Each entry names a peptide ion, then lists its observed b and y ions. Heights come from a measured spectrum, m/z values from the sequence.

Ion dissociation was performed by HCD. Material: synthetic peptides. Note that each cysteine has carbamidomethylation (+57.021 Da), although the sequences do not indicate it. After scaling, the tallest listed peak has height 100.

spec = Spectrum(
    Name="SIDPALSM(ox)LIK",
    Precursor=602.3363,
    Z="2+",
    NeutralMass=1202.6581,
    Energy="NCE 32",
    mz_values=np.array([147.113,201.123,260.197,316.150,360.720,373.281,396.238,413.203,444.765,484.240,502.278,520.316,597.324,607.348,720.432,791.470,888.522,944.476,1003.549]),
    intensity_values=np.array([16,77,6,43,1,5,1,2,100,4,13,7,2,41,38,33,94,1,59]),
    label=["y_1+","b_2+","y_2+","b_3+","y_6++","y_3+","y_7++","b_4+","y_8++","b_5+","y_9++","y_4+","b_6+","y_5+","y_6+","y_7+","y_8+","b_9+","y_9+"]
)

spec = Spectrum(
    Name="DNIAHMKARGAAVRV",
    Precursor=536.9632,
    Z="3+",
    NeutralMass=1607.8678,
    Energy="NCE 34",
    mz_values=np.array([118.086,230.077,274.187,343.161,364.730,400.248,414.198,444.293,464.296,515.330,529.816,551.257,572.352,598.346,633.864,668.351,690.406]),
    intensity_values=np.array([4,79,1,15,1,5,2,1,12,1,38,2,4,66,100,1,19]),
    label=["y_1+","b_2+","y_2+","b_3+","y_7++","y_8++","b_4+","y_4+","y_9++","y_5+","y_10++","b_5+","y_6+","y_11++","y_12++","b_13++","y_13++"]
)

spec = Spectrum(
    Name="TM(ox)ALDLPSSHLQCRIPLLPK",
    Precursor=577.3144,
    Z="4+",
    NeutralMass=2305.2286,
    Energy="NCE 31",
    mz_values=np.array([147.113,244.166,249.090,320.127,357.250,433.212,458.939,487.950,516.961,548.238,549.312,562.834,567.386,587.006,619.376,625.349,650.669,661.323,663.043,686.722,687.906,731.422,735.734,774.938,823.464,880.006,937.519]),
    intensity_values=np.array([9,53,48,24,4,4,4,4,2,13,63,4,4,36,10,17,5,6,17,35,14,12,2,20,100,9,24]),
    label=["y_1+","y_2+","b_2+","b_3+","y_3+","b_4+","y_11+++","y_12+++","y_13+++","b_5+","y_14+++","y_9++","y_5+","y_15+++","y_10++","y_16+++","b_17+++","b_6+","y_17+++","y_18+++","y_11++","y_12++","y_19+++","y_13++","y_14++","y_15++","y_16++"]
)

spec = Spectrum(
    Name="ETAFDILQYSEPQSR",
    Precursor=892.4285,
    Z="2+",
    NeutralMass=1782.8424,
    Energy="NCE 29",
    mz_values=np.array([175.119,231.098,262.151,302.135,390.210,449.203,487.262,554.275,564.230,616.305,677.314,703.337,790.398,866.400,918.457,994.459,1081.520,1107.543,1220.627,1335.654,1482.722,1553.759]),
    intensity_values=np.array([6,5,7,15,2,3,100,1,21,23,18,65,7,86,4,86,3,94,25,32,10,3]),
    label=["y_1+","b_2+","y_2+","b_3+","y_3+","b_4+","y_4+","y_9++","b_5+","y_5+","b_6+","y_6+","b_7+","y_7+","b_8+","y_8+","b_9+","y_9+","y_10+","y_11+","y_12+","y_13+"]
)

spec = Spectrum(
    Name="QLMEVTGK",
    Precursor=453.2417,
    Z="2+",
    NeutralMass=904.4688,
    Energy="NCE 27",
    mz_values=np.array([147.113,204.134,242.150,305.182,332.670,373.190,389.212,404.250,533.293,664.333,759.371,777.417]),
    intensity_values=np.array([31,35,9,60,22,3,1,62,75,100,9,11]),
    label=["y_1+","y_2+","b_2+","y_3+","y_6++","b_3+","y_7++","y_4+","y_5+","y_6+","b_7+","y_7+"]
)

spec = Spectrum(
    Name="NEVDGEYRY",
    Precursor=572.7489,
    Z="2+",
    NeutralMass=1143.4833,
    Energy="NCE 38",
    mz_values=np.array([182.081,244.093,338.182,343.161,344.158,501.246,630.288,687.310,802.337,901.405,1030.448]),
    intensity_values=np.array([6,57,18,11,1,56,6,100,91,63,4]),
    label=["y_1+","b_2+","y_2+","b_3+","y_5++","y_3+","y_4+","y_5+","y_6+","y_7+","y_8+"]
)

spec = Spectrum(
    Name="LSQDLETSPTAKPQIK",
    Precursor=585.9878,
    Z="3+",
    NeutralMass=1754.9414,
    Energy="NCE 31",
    mz_values=np.array([147.113,201.123,260.197,329.182,441.774,444.209,485.308,535.814,600.335,613.403,656.877,684.440,686.336,714.391,778.420,785.488,821.936,882.541,969.573,1070.620,1199.663]),
    intensity_values=np.array([25,51,6,5,62,26,76,52,66,12,56,9,4,100,52,9,96,69,24,19,10]),
    label=["y_1+","b_2+","y_2+","b_3+","y_8++","b_4+","y_4+","y_10++","y_11++","y_5+","y_12++","y_6+","b_6+","y_13++","y_14++","y_7+","y_15++","y_8+","y_9+","y_10+","y_11+"]
)